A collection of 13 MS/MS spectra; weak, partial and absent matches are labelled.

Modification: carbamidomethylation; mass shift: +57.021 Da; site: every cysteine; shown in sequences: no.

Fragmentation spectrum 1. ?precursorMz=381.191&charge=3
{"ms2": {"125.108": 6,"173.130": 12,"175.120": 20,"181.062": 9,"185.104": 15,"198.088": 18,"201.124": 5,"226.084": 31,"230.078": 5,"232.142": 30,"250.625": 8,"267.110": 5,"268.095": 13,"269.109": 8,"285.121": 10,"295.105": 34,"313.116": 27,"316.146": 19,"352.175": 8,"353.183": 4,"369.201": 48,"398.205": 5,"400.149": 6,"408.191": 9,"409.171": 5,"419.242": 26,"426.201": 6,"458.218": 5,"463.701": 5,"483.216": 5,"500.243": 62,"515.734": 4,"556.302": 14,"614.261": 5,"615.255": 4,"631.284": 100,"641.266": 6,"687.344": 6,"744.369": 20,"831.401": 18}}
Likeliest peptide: LT[Dehydrated]NSLMMHGR (prob. 0.85)
PTMs: dehydration on T2
Theoretical neutral mass: 1140.5532 Da
Explained intensity: 66%
Bond coverage: 7 of 9
Fragment matches:
| m/z | ion |
|---|---|
| 631.284 | y(5) |
| 500.243 | y(4) |
| 369.201 | y(3) |
| 232.142 | y(2) |
| 744.369 | y(6) |
| 175.120 | y(1) |
| 316.146 | y(5)^2+ |
| 198.088 | int T[Dehydrated]N |
| 831.401 | y(7) |
| 185.104 | y(3)^2+ |
| 173.130 | int SL-CO |
| 285.121 | int T[Dehydrated]NS |
| 352.175 | y(3)-NH3 |
| 250.625 | y(4)^2+ |
| 269.109 | int MH |
| 400.149 | int MMH |
| 201.124 | int SL |
| 398.205 | b(4) |
| 483.216 | y(4)-NH3 |
| 267.110 | int T[Dehydrated]NS-H2O |
| 614.261 | y(5)-NH3 |

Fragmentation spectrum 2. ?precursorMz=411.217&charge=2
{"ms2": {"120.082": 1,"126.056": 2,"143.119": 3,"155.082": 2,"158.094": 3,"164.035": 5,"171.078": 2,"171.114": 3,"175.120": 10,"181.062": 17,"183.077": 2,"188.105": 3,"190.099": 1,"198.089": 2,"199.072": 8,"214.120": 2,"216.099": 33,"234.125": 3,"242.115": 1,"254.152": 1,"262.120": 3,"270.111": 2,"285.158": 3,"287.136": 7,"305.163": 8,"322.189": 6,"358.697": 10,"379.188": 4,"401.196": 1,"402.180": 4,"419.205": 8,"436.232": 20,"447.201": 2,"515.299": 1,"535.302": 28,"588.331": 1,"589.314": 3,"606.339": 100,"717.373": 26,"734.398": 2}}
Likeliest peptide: SQAVNFR (prob. 0.99)
PTMs: none
Theoretical neutral mass: 820.4192 Da
Explained intensity: 83%
Bond coverage: 6 of 6
Taxon: Trichoplusia ni
Fragment matches:
| m/z | ion |
|---|---|
| 606.339 | y(5) |
| 216.099 | b(2) |
| 535.302 | y(4) |
| 717.373 | y(6)-NH3 |
| 436.232 | y(3) |
| 175.120 | y(1) |
| 199.072 | b(2)-NH3 |
| 305.163 | y(2)-NH3 |
| 419.205 | y(3)-NH3 |
| 287.136 | b(3) |
| 322.189 | y(2) |
| 285.158 | int AVN |
| 234.125 | int NF-CO |
| 171.114 | int AV |
| 589.314 | y(5)-NH3 |
| 262.120 | int NF |
| 143.119 | int AV-CO |
| 158.094 | y(1)-NH3 |
| 188.105 | a(2) |
| 270.111 | b(3)-NH3 |
| 734.398 | y(6) |
| 198.089 | b(2)-H2O |
| 214.120 | int VN |
| 120.082 | immonium F |

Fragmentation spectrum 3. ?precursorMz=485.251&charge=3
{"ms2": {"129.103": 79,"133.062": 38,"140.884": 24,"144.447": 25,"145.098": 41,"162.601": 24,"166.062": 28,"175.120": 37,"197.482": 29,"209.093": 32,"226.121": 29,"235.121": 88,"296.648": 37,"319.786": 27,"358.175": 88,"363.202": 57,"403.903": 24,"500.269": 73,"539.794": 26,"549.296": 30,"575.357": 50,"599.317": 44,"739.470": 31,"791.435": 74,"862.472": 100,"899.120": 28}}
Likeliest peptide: NKDPHATDVITSR (prob. 0.99)
PTMs: none
Theoretical neutral mass: 1452.7321 Da
Explained intensity: 57%
Bond coverage: 7 of 12
Taxon: Trichoplusia ni
Fragment matches:
| m/z | ion |
|---|---|
| 862.472 | y(8) |
| 235.121 | int PH |
| 358.175 | b(3) |
| 791.435 | y(7) |
| 500.269 | y(9)^2+ |
| 363.202 | y(3) |
| 575.357 | y(5) |
| 296.648 | b(5)^2+ |
| 175.120 | y(1) |
| 226.121 | b(2)-NH3 |
| 539.794 | y(10)-H2O^2+ |

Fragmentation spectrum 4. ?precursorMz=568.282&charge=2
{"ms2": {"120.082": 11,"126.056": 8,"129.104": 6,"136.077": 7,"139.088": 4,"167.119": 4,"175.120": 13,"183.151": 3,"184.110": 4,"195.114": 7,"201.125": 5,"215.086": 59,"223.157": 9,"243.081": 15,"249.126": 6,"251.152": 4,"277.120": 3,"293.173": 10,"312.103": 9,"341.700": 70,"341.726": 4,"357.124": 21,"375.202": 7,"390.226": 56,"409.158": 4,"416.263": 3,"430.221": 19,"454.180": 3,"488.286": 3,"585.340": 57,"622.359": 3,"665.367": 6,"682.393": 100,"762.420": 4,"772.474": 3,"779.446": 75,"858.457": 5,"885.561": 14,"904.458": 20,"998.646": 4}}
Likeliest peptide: CVN[Ammonia-loss]PPPLAER (prob. 0.65)
Fragment matches:
| m/z | ion |
|---|---|
| 682.393 | y(6) |
| 779.446 | y(7) |
| 341.700 | y(6)^2+ |
| 585.340 | y(5) |
| 390.226 | y(7)^2+ |
| 357.124 | b(3) |
| 430.221 | y(8)-NH3^2+ |
| 175.120 | y(1) |
| 293.173 | y(5)^2+ |
| 195.114 | int PP |
| 375.202 | y(3) |
| 665.367 | y(6)-NH3 |
| 858.457 | y(8)-H2O |
| 762.420 | y(7)-NH3 |
| 167.119 | int PP-CO |
| 488.286 | y(4) |
| 454.180 | b(4) |

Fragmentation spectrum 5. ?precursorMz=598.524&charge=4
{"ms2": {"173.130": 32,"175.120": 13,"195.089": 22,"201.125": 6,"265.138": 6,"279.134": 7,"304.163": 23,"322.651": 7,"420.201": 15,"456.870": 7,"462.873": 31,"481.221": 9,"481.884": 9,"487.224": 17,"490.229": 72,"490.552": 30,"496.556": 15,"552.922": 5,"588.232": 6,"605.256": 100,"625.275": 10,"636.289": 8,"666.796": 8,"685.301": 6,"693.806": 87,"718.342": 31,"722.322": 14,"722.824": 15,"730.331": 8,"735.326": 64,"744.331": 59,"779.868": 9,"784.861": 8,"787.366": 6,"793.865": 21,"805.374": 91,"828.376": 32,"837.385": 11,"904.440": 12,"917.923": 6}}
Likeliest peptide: HGPQHSMRPENDTVSLN[Deamidated]GEER (prob. 0.99)
PTMs: deamidation on N17
Theoretical neutral mass: 2390.0669 Da
Explained intensity: 87%
Bond coverage: 13 of 20
Taxon: Trichoplusia ni
Fragment matches:
| m/z | ion |
|---|---|
| 605.256 | y(5) |
| 805.374 | y(7) |
| 693.806 | b(12)^2+ |
| 490.229 | y(4) |
| 735.326 | b(13)-H2O^2+ |
| 744.331 | b(13)^2+ |
| 173.130 | int TV-CO |
| 828.376 | b(15)-H2O^2+ |
| 718.342 | y(6) |
| 462.873 | b(12)^3+ |
| 304.163 | y(2) |
| 195.089 | b(2) |
| 793.865 | b(14)^2+ |
| 420.201 | b(4) |
| 496.556 | b(13)^3+ |
| 722.824 | y(13)-NH3^2+ M+1 |
| 722.322 | y(13)-NH3^2+ |
| 175.120 | y(1) |
| 904.440 | y(8) |
| 837.385 | b(15)^2+ |
| 636.289 | b(11)^2+ |
| 784.861 | b(14)-H2O^2+ |
| 322.651 | b(6)^2+ |
| 279.134 | b(5)^2+ |
| 201.125 | int TV |
| 787.366 | y(7)-H2O |
| 917.923 | y(16)^2+ |
| 588.232 | y(5)-NH3 |

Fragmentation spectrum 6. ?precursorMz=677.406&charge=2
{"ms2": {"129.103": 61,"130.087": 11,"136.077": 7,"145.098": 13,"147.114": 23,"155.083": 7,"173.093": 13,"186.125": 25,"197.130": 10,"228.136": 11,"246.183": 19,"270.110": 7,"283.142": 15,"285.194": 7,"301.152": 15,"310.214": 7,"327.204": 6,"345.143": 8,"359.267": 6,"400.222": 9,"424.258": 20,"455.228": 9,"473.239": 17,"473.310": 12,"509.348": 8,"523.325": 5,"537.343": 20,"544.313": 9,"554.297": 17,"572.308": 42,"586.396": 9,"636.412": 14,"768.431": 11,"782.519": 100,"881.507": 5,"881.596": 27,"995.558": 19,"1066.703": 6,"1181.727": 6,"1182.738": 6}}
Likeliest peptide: ATDGKVPVINIVK (prob. 0.99)
PTMs: none
Theoretical neutral mass: 1352.8028 Da
Explained intensity: 90%
Bond coverage: 10 of 12
Taxon: Trichoplusia ni
Fragment matches:
| m/z | ion |
|---|---|
| 782.519 | y(7) |
| 129.103 | y(1)-H2O |
| 572.308 | b(6) |
| 186.125 | int GK |
| 147.114 | y(1) |
| 424.258 | int PVIN |
| 537.343 | int PVINI |
| 995.558 | b(10) |
| 246.183 | y(2) |
| 473.239 | b(5) |
| 554.297 | b(6)-H2O |
| 301.152 | int DGK |
| 636.412 | int PVINIV |
| 173.093 | b(2) |
| 145.098 | a(2) |
| 473.310 | y(4) |
| 130.087 | y(1)-NH3 |
| 228.136 | int IN |
| 768.431 | b(8) |
| 197.130 | int VP |
| 455.228 | b(5)-H2O |
| 400.222 | int DGKV |
| 586.396 | y(5) |
| 544.313 | a(6) |
| 345.143 | b(4) |
| 270.110 | b(3)-H2O |
| 155.083 | b(2)-H2O |
| 310.214 | int PVI |
| 285.194 | int GKV |
| 327.204 | int VIN |
| 359.267 | y(3) |
| 1182.738 | y(11) M+1 |
| 1181.727 | y(11) |
| 1066.703 | y(10) |
| 881.507 | b(9) |

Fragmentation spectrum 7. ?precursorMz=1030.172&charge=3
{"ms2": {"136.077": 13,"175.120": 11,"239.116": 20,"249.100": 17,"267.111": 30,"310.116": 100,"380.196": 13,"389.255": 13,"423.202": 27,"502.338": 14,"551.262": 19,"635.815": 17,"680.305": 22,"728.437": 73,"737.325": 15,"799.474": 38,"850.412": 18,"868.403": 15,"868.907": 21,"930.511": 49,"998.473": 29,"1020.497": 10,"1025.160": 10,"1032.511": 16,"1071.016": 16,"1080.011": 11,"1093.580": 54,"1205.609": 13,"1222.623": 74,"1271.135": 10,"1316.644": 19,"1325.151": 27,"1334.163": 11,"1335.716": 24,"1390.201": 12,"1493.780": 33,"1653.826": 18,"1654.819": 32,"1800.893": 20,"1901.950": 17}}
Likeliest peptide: [Carbamyl]-EHIQEGIVTHTFCGTIEYMAPEILTR (prob. 0.75)
Fragment matches:
| m/z | ion |
|---|---|
| 310.116 | b(2) |
| 1222.623 | y(10) |
| 728.437 | y(6) |
| 1093.580 | y(9) |
| 930.511 | y(8) |
| 799.474 | y(7) |
| 1493.780 | y(13) |
| 1654.819 | y(14) M+1 |
| 998.473 | b(17)^2+ |
| 1325.151 | y(23)-NH3^2+ |
| 423.202 | b(3) |
| 1335.716 | y(11) |
| 680.305 | b(5) |
| 868.907 | b(15)-NH3^2+ |
| 1800.893 | y(15) |
| 239.116 | int TH |
| 551.262 | b(4) |
| 850.412 | b(7) |
| 1653.826 | y(14) |
| 1901.950 | y(16) |
| 635.815 | b(11)-H2O^2+ |
| 1032.511 | b(9)-H2O |
| 737.325 | b(6) |
| 868.403 | b(15)-H2O^2+ |
| 502.338 | y(4) |
| 1205.609 | y(10)-NH3 |
| 389.255 | y(3) |
| 136.077 | immonium Y |
| 1390.201 | y(24)^2+ |
| 175.120 | y(1) |
| 1080.011 | b(18)^2+ |

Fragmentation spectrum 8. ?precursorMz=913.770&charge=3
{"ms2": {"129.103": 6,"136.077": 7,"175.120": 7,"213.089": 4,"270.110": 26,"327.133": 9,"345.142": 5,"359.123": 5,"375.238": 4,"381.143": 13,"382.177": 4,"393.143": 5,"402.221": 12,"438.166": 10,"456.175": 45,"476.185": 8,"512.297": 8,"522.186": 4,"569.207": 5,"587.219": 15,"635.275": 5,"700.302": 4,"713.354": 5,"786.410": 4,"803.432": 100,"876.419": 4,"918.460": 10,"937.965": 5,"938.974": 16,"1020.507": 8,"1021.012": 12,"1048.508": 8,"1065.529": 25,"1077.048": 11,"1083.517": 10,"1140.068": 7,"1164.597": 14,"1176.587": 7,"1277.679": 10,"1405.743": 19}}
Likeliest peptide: [Carbamyl]-SGPNGMLYGGDEIGALVFDPGHHSLR (prob. 0.80)
Fragment matches:
| m/z | ion |
|---|---|
| 803.432 | y(7) |
| 270.110 | int DPG |
| 1065.529 | y(9) |
| 1405.743 | y(13) |
| 938.974 | y(18)^2+ |
| 1164.597 | y(10) |
| 1021.012 | y(19)^2+ M+1 |
| 402.221 | y(7)^2+ |
| 1077.048 | y(20)^2+ |
| 918.460 | y(8) |
| 1277.679 | y(11) |
| 1020.507 | y(19)^2+ |
| 512.297 | y(4) |
| 1048.508 | y(9)-NH3 |
| 136.077 | immonium Y |
| 175.120 | y(1) |
| 393.143 | int YGGD |
| 359.123 | int GGDE |
| 213.089 | int DP |
| 786.410 | y(7)-NH3 |
| 375.238 | y(3) |

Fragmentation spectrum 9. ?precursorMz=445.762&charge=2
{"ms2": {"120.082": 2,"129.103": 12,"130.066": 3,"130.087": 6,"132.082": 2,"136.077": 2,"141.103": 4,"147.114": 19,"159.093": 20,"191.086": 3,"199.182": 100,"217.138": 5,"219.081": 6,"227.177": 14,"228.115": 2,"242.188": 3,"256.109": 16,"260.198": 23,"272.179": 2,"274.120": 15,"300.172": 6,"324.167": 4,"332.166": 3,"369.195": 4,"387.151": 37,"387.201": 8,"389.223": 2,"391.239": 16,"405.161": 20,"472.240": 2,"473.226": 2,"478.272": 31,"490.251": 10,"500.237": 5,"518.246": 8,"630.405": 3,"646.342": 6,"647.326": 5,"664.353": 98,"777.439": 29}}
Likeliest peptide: IIWSMIK (prob. 0.99)
PTMs: none
Theoretical neutral mass: 889.5095 Da
Explained intensity: 90%
Bond coverage: 6 of 6
Taxon: Trichoplusia ni
Fragment matches:
| m/z | ion |
|---|---|
| 199.182 | a(2) |
| 664.353 | y(5) |
| 387.151 | int WSM-H2O |
| 478.272 | y(4) |
| 777.439 | y(6) |
| 260.198 | y(2) |
| 405.161 | int WSM |
| 159.093 | immonium W |
| 147.114 | y(1) |
| 256.109 | int WS-H2O |
| 391.239 | y(3) |
| 274.120 | int WS |
| 227.177 | b(2) |
| 129.103 | y(1)-H2O |
| 518.246 | int IWSM |
| 130.087 | y(1)-NH3 |
| 646.342 | y(5)-H2O |
| 300.172 | int IW |
| 219.081 | int SM |
| 647.326 | y(5)-NH3 |
| 324.167 | y(5)-NH3^2+ |
| 332.166 | int SMI |
| 191.086 | int SM-CO |
| 242.188 | y(2)-H2O |
| 389.223 | y(6)^2+ |
| 272.179 | int IW-CO |

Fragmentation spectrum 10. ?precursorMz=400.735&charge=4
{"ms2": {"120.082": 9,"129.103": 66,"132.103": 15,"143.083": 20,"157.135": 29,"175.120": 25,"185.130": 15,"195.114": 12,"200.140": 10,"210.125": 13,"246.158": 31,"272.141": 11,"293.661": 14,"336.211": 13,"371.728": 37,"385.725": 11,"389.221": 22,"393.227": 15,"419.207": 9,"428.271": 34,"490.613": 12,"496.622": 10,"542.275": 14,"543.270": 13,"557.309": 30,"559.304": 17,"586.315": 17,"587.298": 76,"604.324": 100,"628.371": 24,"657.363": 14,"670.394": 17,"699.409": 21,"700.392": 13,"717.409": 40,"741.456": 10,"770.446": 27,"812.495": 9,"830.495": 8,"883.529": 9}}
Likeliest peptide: IAAKKEELLQT[Dehydrated]FAR (prob. 0.90)
PTMs: dehydration on T11
Theoretical neutral mass: 1598.9144 Da
Explained intensity: 54%
Bond coverage: 7 of 13
Taxon: Trichoplusia ni
Fragment matches:
| m/z | ion |
|---|---|
| 604.324 | y(5) |
| 587.298 | y(5)-NH3 |
| 717.409 | y(6) |
| 246.158 | y(2) |
| 157.135 | a(2) |
| 770.446 | b(7) |
| 175.120 | y(1) |
| 699.409 | y(12)-H2O^2+ |
| 143.083 | int AA |
| 586.315 | y(5)-H2O |
| 393.227 | y(3) |
| 185.130 | b(2) |
| 293.661 | y(5)-H2O^2+ |
| 385.725 | b(7)^2+ |
| 200.140 | int AK |
| 883.529 | b(8) |
| 120.082 | immonium F |
| 830.495 | y(7) |

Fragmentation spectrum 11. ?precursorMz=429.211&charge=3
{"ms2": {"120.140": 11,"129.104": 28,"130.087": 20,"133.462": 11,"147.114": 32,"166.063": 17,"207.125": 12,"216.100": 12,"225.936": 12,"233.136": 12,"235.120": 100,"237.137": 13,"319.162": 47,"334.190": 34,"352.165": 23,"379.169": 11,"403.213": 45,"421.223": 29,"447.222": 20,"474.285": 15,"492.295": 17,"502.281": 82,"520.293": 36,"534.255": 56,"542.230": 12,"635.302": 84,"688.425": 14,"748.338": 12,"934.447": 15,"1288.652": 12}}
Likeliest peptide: PHVSVMTSQGDK (prob. 0.99)
PTMs: none
Theoretical neutral mass: 1284.6132 Da
Explained intensity: 82%
Bond coverage: 9 of 11
Fragment matches:
| m/z | ion |
|---|---|
| 235.120 | b(2) |
| 635.302 | y(6) |
| 502.281 | b(5)-H2O |
| 534.255 | y(5) |
| 319.162 | y(3) |
| 403.213 | b(4)-H2O |
| 520.293 | b(5) |
| 334.190 | b(3) |
| 147.114 | y(1) |
| 421.223 | b(4) |
| 129.104 | y(1)-H2O |
| 130.087 | y(1)-NH3 |
| 447.222 | y(4) |
| 492.295 | a(5) |
| 934.447 | y(9)-H2O |
| 237.137 | int HV |
| 216.100 | int SQ |
| 207.125 | a(2) |
| 748.338 | y(7)-H2O |

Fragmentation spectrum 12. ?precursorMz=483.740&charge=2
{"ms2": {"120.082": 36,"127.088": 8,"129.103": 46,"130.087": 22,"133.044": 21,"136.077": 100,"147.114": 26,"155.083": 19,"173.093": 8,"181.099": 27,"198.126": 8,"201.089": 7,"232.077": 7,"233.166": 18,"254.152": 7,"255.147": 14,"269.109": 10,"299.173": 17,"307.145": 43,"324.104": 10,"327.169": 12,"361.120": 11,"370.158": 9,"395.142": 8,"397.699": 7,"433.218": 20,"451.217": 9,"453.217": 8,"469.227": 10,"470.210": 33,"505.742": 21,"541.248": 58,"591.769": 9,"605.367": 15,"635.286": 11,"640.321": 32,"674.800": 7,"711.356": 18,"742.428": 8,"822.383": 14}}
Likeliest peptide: TAT[Dehydrated]AVAYCK (prob. 0.80); or T[Dehydrated]ATAVAYCK (prob. 0.10)
Taxon: Trichoplusia ni
Fragment matches (best match):
| m/z | ion |
|---|---|
| 136.077 | immonium Y |
| 541.248 | y(4) |
| 129.103 | y(1)-H2O |
| 307.145 | y(2) |
| 470.210 | y(3) |
| 640.321 | y(5) |
| 147.114 | y(1) |
| 130.087 | y(1)-NH3 |
| 133.044 | immonium C(cam) |
| 433.218 | y(8)^2+ |
| 155.083 | b(2)-H2O |
| 711.356 | y(6) |
| 299.173 | a(4) |
| 327.169 | b(4) |
| 324.104 | int YC |
| 395.142 | int AYC |
| 173.093 | b(2) |
| 397.699 | y(7)^2+ |
| 254.152 | int T[Dehydrated]AV |

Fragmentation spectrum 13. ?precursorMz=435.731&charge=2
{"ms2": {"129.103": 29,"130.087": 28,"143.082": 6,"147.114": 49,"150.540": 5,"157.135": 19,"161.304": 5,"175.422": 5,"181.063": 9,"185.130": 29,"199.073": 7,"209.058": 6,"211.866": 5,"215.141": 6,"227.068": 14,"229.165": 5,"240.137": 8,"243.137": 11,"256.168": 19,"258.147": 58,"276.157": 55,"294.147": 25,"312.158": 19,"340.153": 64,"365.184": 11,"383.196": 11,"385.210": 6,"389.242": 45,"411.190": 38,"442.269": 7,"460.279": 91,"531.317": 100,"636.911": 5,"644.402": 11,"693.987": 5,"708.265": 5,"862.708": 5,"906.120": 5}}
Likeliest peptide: [Glu->pyro-Glu]-EDLAALEK (prob. 0.75)
Fragment matches:
| m/z | ion |
|---|---|
| 531.317 | y(5) |
| 460.279 | y(4) |
| 340.153 | b(3) |
| 258.147 | y(2)-H2O |
| 276.157 | y(2) |
| 147.114 | y(1) |
| 389.242 | y(3) |
| 411.190 | b(4) |
| 185.130 | int LA |
| 129.103 | y(1)-H2O |
| 130.087 | y(1)-NH3 |
| 312.158 | a(3) |
| 157.135 | int LA-CO |
| 256.168 | int LAA |
| 227.068 | b(2) |
| 383.196 | a(4) |
| 243.137 | int LE |
| 644.402 | y(6) |
| 442.269 | y(4)-H2O |
| 199.073 | a(2) |
| 385.210 | int AALE |
| 143.082 | int AA |
| 209.058 | b(2)-H2O |
| 215.141 | int LE-CO |

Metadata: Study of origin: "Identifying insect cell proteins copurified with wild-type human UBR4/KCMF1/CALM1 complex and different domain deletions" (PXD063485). The sample material stems from Trichoplusia ni. Human UBR4/KCMF1/CALM1 E4 ubiquitin ligase complexes (wild type and deletions of the KCMF1 ZZ-DZB domain, the UBR4 BS2 domain or the UBR4 UBL domain) were purified from insect cells. LC-MS identified insect proteins that copurify with the complexes, looking for proteins lost on domain deletion. Digests with three proteases were used to map the native N-termini of the copurified proteins. Each run is a combined search result covering several complex variants. Complexes overexpressed in High Five cells, purified by HisTrap and size-exclusion chromatography; in-solution urea denaturation, DTT/IAA, digestion with trypsin, LysC or AspN (semi-specific N-terminal search); Orbitrap Exploris 480. Sample conditions: strain: High Five cells; material: purified recombinant human UBR4/KCMF1/CALM1 complex with copurified insect proteins; extract: HisTrap affinity and size-exclusion purification. Proteolysis: trypsin. Run on Orbitrap Exploris 480, fragmented with HCD.